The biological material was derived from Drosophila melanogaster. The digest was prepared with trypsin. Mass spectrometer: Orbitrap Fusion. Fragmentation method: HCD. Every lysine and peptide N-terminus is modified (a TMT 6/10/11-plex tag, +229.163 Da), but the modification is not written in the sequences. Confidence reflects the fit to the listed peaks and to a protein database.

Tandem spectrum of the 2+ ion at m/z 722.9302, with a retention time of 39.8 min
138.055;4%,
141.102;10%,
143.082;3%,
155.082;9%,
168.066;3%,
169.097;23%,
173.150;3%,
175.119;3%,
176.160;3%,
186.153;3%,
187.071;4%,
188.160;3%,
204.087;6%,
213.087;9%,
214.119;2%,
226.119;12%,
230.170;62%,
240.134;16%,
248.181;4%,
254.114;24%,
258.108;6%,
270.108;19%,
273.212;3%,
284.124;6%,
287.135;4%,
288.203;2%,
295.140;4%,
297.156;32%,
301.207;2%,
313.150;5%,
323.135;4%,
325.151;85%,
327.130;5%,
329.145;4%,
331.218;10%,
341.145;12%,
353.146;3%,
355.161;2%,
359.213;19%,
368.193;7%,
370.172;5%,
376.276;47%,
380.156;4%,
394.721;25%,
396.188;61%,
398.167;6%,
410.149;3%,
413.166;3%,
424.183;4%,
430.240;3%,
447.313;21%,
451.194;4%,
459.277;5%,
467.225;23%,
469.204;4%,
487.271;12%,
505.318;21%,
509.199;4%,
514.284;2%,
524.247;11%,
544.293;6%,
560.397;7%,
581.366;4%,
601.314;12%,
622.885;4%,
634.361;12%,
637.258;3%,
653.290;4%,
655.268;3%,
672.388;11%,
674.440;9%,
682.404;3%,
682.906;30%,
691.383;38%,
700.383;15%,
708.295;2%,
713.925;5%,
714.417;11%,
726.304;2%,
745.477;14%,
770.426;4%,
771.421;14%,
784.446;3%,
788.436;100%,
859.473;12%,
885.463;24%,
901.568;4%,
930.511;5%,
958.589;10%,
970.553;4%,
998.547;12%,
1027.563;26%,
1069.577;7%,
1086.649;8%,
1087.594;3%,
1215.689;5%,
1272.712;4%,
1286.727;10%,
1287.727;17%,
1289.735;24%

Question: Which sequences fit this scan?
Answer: EQGGVANIAK
Posterior probability: 0.99

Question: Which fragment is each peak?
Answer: 376.276 is y1, 447.313 is y2, 560.397 is y3, 674.440 is y4, 745.477 is y5, 901.568 is y7, 958.589 is y8, 1086.649 is y9, 359.213 is b1, 487.271 is b2, 544.293 is b3, 601.314 is b4, 700.383 is b5, 771.421 is b6, 885.463 is b7, 998.547 is b8, 1069.577 is b9, 331.218 is a1, 459.277 is a2, 672.388 is a5, 970.553 is a8, 713.925 is parent-H2O(2+), 714.417 is parent-NH3(2+), 214.119 is internal GGV, 230.170 is tag ion